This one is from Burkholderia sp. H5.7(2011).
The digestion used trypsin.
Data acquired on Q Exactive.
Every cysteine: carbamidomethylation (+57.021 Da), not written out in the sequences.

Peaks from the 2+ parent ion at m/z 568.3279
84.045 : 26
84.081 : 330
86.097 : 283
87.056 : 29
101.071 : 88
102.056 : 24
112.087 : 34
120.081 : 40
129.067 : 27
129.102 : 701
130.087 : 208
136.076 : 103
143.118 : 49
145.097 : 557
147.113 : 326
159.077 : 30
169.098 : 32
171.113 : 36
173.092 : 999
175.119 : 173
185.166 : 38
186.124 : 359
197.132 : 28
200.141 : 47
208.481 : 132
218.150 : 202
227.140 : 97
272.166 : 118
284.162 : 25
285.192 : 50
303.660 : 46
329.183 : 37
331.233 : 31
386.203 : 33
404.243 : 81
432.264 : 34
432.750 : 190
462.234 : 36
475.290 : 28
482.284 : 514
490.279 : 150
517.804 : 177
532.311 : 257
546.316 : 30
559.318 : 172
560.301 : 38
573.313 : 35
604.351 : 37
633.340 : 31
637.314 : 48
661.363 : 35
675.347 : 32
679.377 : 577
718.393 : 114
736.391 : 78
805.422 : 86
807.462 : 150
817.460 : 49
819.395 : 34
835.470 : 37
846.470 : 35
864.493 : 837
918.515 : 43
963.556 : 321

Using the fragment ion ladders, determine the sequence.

Charge 2+ and m/z 568.3279 put the neutral mass of the precursor at 1134.641 Da.

y ions: C-terminus first, starting mass water plus a proton (19.018):
y1 147.113: +128.095 = K
y2 218.150: +71.037 = A
y3 331.233: +113.083 = L/I
y5 475.290: +144.057 = tentatively G + S, order unknown
y6 532.311: +57.021 = G
y7 679.377: +147.066 = F
y8 807.462: +128.085 = K
y9 864.493: +57.031 = G
y10 963.556: +99.063 = V
MH+ exceeds the last y ion by 172.09, corresponding to tentatively A + T, order unknown

b series, reading in from the N-terminus, initial value a proton (1.007):
b2 173.092: +172.085 = tentatively A + T, order unknown
b(n) 329.183: +156.091 = tentatively R, or G + V, order unknown
b(n) 604.351: +275.168 = tentatively F + K, order unknown
b(n) 661.363: +57.012 = G
b(n) 718.393: +57.030 = G
b(n) 805.422: +87.029 = S
b(n) 918.515: +113.093 = L/I
Last b -> MH+ - H2O (whole peptide): 199.12 = tentatively A + K, order unknown

These steps get as far as [gap 172.085]VGKFGGSLAK, leaving the gaps open. Mass does not tell L from I, so L stands for either.

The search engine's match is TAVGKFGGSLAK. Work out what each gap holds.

Gap 172.085 -> TA (172.085)
The peptide's calculated mass is 1134.640 Da.

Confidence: high, 99%
Marked peaks: imm(K-NH3) at 84.081; imm(L/I) at 86.097; imm(F) at 120.081; y1-H2O at 129.102; y1-NH3 at 130.087; internal AV-CO at 143.118; a2 at 145.097; y1 at 147.113; internal AV at 171.113; b2 at 173.092; internal GK at 186.124; y2-H2O at 200.141; y2 at 218.150; internal VGK at 285.192; b4 at 329.183; y3 at 331.233; y8 2+ at 404.243; internal VGKF at 432.264; y9 2+ at 432.750; y5 at 475.290; y10 2+ at 482.284; y11 2+ at 517.804; y6 at 532.311; p-H2O 2+ at 559.318; b6 at 604.351; b7 at 661.363; y7 at 679.377; b8 at 718.393; b9 at 805.422; y8 at 807.462; y9-H2O at 846.470; y9 at 864.493; b10 at 918.515; y10 at 963.556